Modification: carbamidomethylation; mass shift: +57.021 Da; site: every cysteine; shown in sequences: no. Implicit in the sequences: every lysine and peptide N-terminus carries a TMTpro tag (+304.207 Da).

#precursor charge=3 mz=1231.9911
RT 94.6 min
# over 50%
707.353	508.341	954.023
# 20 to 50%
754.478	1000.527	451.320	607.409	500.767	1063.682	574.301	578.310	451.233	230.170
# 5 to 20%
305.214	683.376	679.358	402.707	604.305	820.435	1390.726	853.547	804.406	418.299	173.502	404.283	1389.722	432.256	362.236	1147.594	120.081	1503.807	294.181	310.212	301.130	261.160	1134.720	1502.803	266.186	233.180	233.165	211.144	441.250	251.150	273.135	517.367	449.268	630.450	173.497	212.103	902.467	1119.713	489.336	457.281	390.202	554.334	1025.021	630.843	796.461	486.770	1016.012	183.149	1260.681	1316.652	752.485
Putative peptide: GSEEPPVFLEIHYTGSPNATEAPLVFVGK - 99%
Mods: only the fixed ones
Formula: C158[13C]14H263N35[15N]4O50
Intensity explained: 66%
Cleavages seen: 18 of 28
Protein match: Cytosol aminopeptidase (Lap3, Q68FS4)
Location: 254-282
Species: Rattus norvegicus
Stretches of unproven order: P6-V7, Y13-E21, P23-L24
Ions assigned: {"120.081": "immonium F", "183.149": "int(PL-28)", "211.144": "int(PL)", "212.103": "int(PN)", "233.165": "int(FL-28)", "251.150": "int(IH)", "261.160": "int(FL)", "273.135": "int(HY-28)", "294.181": "int(PPV)", "301.130": "int(HY)", "305.214": "whole tag", "310.212": "int(PLV)", "362.236": "b1", "390.202": "int(FLE)", "441.250": "int(PPVF)", "449.268": "b2", "451.320": "y1", "457.281": "int(PVFL)", "508.341": "y2", "554.334": "int(PPVFL)", "578.310": "b3", "607.409": "y3", "679.358": "a4", "683.376": "int(PPVFLE)", "707.353": "b4", "754.478": "y4", "804.406": "b5", "820.435": "b12^2", "853.547": "y5", "1000.527": "b7", "1063.682": "y7", "1134.720": "y8", "1147.594": "b8", "1260.681": "b9", "1389.722": "b10", "1390.726": "b10 13C", "1502.803": "b11", "1503.807": "b11 13C"}

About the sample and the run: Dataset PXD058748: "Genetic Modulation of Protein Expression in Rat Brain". Species: Rattus norvegicus. The sample: material: whole brain. Cleavage enzyme: trypsin. These are HCD spectra acquired on Orbitrap Fusion.